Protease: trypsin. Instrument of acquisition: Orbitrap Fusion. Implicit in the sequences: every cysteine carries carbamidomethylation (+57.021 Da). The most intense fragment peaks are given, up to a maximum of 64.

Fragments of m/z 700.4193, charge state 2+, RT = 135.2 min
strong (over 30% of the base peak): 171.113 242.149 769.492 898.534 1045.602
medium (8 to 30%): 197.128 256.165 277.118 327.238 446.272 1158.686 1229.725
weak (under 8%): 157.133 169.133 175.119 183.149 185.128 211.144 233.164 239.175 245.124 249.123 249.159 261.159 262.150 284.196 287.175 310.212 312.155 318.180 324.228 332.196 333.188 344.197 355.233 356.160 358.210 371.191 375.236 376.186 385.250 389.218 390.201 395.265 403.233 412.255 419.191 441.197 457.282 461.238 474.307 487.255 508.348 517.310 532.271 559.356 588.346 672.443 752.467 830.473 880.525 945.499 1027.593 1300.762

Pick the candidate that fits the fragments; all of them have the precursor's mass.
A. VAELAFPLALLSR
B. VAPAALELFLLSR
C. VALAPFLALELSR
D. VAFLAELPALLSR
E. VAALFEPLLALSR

Answer: E (VAALFEPLLALSR). Compare the matched b and y ions: 10 for A, 6 for B, 9 for C, 11 for D and 16 for E.

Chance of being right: 99%
Peak labels: 157.133 is internal-AL-CO; 171.113 is b2; 175.119 is y1; 183.149 is internal-PL-CO; 185.128 is internal-AL; 211.144 is internal-PL; 233.164 is internal-LF-CO; 242.149 is b3; 245.124 is y2-NH3; 249.123 is internal-FE-CO; 256.165 is internal-AAL; 261.159 is internal-LF; 262.150 is y2; 277.118 is internal-FE; 324.228 is internal-PLL; 327.238 is a4; 332.196 is internal-ALF; 355.233 is b4; 358.210 is y3-NH3; 375.236 is y3; 385.250 is y7^2; 390.201 is internal-LFE; 395.265 is internal-PLLA; 403.233 is internal-AALF; 446.272 is y4; 461.238 is internal-ALFE; 487.255 is internal-LFEP; 508.348 is internal-PLLAL; 559.356 is y5; 672.443 is y6; 752.467 is y7-NH3; 769.492 is y7; 880.525 is y8-H2O; 898.534 is y8; 1027.593 is y9-H2O; 1045.602 is y9; 1158.686 is y10; 1229.725 is y11; 1300.762 is y12